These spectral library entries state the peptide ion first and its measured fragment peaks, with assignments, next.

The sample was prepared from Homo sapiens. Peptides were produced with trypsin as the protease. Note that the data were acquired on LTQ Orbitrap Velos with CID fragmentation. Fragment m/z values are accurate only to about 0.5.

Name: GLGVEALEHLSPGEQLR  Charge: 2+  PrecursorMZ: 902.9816
1. 540.18 62
2. 640.45 79 [b7]
3. 675.26 77 [y12^2]
4. 699.38 852 [y6]
5. 700.51 283 [y6 isotope]
6. 701.55 72
7. 731.05 164 [y13-18^2]
8. 765.86 83
9. 769.46 109 [b8]
10. 771.85 224
11. 780.67 278
12. 781.79 132
13. 786.42 999 [y7]
14. 787.53 374 [y7 isotope]
15. 788.52 115
16. 789.80 68
17. 811.39 81
18. 828.55 124
19. 831.06 68
20. 837.04 80
21. 838.15 68
22. 840.50 70
23. 864.38 59
24. 870.49 69
25. 874.85 60
26. 877.23 92
27. 880.13 627
28. 881.01 140
29. 881.62 111
30. 884.33 74
31. 885.58 293
32. 888.15 65
33. 894.25 503 [parent-18^2]
34. 894.94 94 [parent-17^2]
35. 895.61 62
36. 949.80 71
37. 973.84 107
38. 976.84 70
39. 991.56 134 [a10]
40. 1005.14 61
41. 1018.21 87
42. 1019.54 706 [b10]
43. 1020.59 305 [b10 isotope]
44. 1021.54 72
45. 1025.32 104
46. 1036.59 450 [y9]
47. 1037.59 269 [y9 isotope]
48. 1038.63 105
49. 1076.53 81
50. 1078.53 65 [a11]
51. 1088.67 115
52. 1089.62 128
53. 1106.58 570 [b11]
54. 1107.57 240 [b11 isotope]
55. 1108.67 79
56. 1165.55 251 [y10]
57. 1166.63 248
58. 1167.60 189
59. 1169.54 75
60. 1278.67 84 [y11]
61. 1349.63 136 [y12]
62. 1350.56 64 [y12 isotope]
63. 1389.72 62 [b14]
64. 1630.80 57 [b16]
Confidence in the match: 0.99

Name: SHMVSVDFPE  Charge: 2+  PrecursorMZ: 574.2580
1. 245.16 519 [y2]
2. 246.14 47
3. 392.30 84 [y3]
4. 393.26 26 [y3 isotope]
5. 442.51 10
6. 455.26 50 [b4]
7. 456.34 16 [b4 isotope]
8. 477.62 11
9. 486.89 34
10. 491.58 22
11. 492.26 18
12. 500.91 178 [b9^2]
13. 501.93 19
14. 507.19 52 [y4]
15. 508.16 12 [y4 isotope]
16. 516.82 10
17. 535.33 12
18. 539.24 11
19. 542.20 17
20. 555.16 19
21. 556.10 26
22. 557.12 24
23. 559.80 14
24. 562.05 17
25. 564.46 44
26. 565.45 130 [parent-18^2]
27. 566.38 41
28. 606.25 20
29. 623.26 26 [b6-18]
30. 641.45 48 [b6]
31. 642.36 23 [b6 isotope]
32. 660.39 12
33. 693.38 49 [y6]
34. 694.36 14 [y6 isotope]
35. 753.21 22
36. 754.02 14
37. 756.35 103 [b7]
38. 757.44 40 [b7 isotope]
39. 758.50 17
40. 763.00 46
41. 885.44 16
42. 903.42 999 [b8]
43. 904.45 475 [b8 isotope]
44. 905.45 136
45. 971.63 12
Confidence in the match: 0.99

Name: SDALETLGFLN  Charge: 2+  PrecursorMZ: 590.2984
1. 197.21 17
2. 246.27 31
3. 274.30 17
4. 327.38 15
5. 338.40 14
6. 359.34 29 [a4]
7. 371.37 14
8. 387.26 65 [b4]
9. 393.42 35 [y3]
10. 419.03 16
11. 427.12 15
12. 448.33 15
13. 450.32 246 [y4]
14. 451.29 23 [y4 isotope]
15. 459.35 17
16. 464.20 15
17. 470.43 32
18. 478.44 18
19. 498.22 21 [b5-18]
20. 499.20 15
21. 501.10 17
22. 503.16 22
23. 516.22 808 [b5]
24. 517.26 129 [b5 isotope]
25. 527.24 16
26. 531.16 16
27. 544.46 20
28. 545.47 17
29. 547.22 20
30. 555.32 16
31. 563.32 124 [y5]
32. 564.39 43 [y5 isotope]
33. 567.29 21
34. 567.93 21
35. 571.47 40
36. 572.38 56
37. 573.36 38
38. 575.15 19
39. 581.52 465 [parent-18^2]
40. 582.48 52
41. 599.31 19
42. 617.35 64 [b6]
43. 618.52 53
44. 647.49 16
45. 664.44 999 [y6]
46. 665.37 335 [y6 isotope]
47. 666.48 26
48. 675.72 15
49. 712.45 53 [b7-18]
50. 713.33 24 [b7-18 isotope]
51. 730.45 232 [b7]
52. 731.47 83 [b7 isotope]
53. 741.92 15
54. 764.45 19
55. 787.58 36 [b8]
56. 793.54 103 [y7]
57. 794.47 35 [y7 isotope]
58. 869.64 25
59. 906.70 17
60. 934.41 112 [b9]
61. 935.38 18 [b9 isotope]
62. 958.53 15
63. 1047.52 77 [b10]
64. 1048.64 73
Confidence in the match: 0.99